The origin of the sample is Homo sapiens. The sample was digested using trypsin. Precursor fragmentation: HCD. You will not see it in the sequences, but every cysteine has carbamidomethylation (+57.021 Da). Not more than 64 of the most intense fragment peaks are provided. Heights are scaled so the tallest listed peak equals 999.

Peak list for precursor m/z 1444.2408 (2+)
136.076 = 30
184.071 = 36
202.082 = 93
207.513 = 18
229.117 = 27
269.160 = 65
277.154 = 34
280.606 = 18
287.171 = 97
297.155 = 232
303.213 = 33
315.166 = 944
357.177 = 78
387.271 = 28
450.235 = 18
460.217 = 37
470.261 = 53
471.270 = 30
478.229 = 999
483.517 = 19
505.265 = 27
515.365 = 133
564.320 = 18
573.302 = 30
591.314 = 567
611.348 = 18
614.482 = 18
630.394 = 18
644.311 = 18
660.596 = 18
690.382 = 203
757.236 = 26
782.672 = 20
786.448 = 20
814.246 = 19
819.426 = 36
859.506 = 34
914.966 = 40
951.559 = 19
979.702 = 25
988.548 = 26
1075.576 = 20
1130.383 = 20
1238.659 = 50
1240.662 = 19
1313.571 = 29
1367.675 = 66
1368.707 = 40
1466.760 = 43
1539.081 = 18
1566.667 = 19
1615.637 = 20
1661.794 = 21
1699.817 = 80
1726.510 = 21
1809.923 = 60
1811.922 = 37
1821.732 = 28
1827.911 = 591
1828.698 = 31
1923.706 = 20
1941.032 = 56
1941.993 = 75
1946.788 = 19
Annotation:
478.229,b4
315.166,b3
1827.911,y15
591.314,b5
297.155,b3-H2O
690.382,b6
515.365,y4
287.171,a3
202.082,b2
357.177,int VEQ
1367.675,y11
1809.923,y15-H2O
470.261,int IVEQ
1466.760,y12
460.217,b4-H2O
184.071,b2-H2O
819.426,b7
859.506,y7
277.154,int LY
303.213,y2
573.302,b5-H2O
136.076,immonium Y
229.117,int VE
505.265,int YIVE
988.548,y8
1075.576,y9
1240.662,b11-H2O
630.394,y5
450.235,a4
Match: [Carbamyl]-GTLYIVEQIPTYVEYSEQTDVLRK
Estimated confidence: very high
Modified residues: carbamylation on the N-terminus; Chemical formula: C130H203N31O43; Share of listed intensity explained: 82%; Backbone bonds with an ion: 15 of 23; Species: Homo sapiens